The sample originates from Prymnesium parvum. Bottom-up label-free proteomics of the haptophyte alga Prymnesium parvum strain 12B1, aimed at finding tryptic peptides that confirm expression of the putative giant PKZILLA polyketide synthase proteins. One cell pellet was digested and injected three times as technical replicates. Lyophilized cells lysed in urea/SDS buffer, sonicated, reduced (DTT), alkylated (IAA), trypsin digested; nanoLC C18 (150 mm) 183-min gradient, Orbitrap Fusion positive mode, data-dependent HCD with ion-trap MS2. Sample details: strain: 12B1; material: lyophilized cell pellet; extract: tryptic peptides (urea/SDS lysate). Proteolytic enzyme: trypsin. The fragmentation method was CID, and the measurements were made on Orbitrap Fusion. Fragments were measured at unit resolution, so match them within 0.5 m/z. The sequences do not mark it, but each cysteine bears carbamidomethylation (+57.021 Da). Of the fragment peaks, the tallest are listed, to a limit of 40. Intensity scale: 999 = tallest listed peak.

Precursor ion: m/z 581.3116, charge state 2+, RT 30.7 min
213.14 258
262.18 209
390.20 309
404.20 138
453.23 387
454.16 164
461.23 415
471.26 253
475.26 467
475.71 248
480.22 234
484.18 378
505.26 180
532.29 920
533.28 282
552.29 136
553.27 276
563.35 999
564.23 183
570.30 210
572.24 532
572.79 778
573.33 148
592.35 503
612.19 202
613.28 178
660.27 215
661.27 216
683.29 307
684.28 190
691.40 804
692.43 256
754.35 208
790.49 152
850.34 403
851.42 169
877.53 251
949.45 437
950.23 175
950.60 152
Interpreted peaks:
404.20 y(3) +TQR
505.26 y(4) +T
592.35 y(5) +S
691.40 y(6) +V
790.49 y(7) +V
877.53 y(8) +S
471.26 b(5)
570.30 b(6) +V
453.23 b(5)-H2O
552.29 b(6)-H2O
553.27 b(6)-NH3
572.79 p-H2O²⁺
692.43 y(6) isotope
Best candidate: ANVSVVSTTQR (prob. 99%)
Modified residues: none
Molecular formula: C47H84N16O18
Backbone bonds with an ion: 6 of 10
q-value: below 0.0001
Order taken from the database: A1-V3, T9-R11